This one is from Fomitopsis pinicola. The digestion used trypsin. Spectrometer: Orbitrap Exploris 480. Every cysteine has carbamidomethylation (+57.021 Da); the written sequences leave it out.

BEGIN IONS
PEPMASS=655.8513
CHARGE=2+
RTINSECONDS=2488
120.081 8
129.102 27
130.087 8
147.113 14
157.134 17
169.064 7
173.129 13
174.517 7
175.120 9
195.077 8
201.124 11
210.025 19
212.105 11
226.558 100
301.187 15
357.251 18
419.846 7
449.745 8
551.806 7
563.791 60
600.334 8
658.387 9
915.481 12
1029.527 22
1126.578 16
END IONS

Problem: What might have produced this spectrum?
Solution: ALPNQEDVSPLK, probability 0.99

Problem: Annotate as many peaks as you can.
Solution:
129.102 y(1)-H2O
130.087 y(1)-NH3
147.113 y(1)
157.134 a(2)
357.251 y(3)
563.791 y(10)(2+)
915.481 y(8)
1029.527 y(9)
1126.578 y(10)

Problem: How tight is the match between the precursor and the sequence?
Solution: m/z (calc) = 655.8512; error = +0.2 ppm.

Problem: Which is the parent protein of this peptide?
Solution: Gfd2/YDR514C-like C-terminal domain-containing protein (FOMPIDRAFT_1022316, S8EFH4, Fomitopsis schrenkii), residues 21 to 32.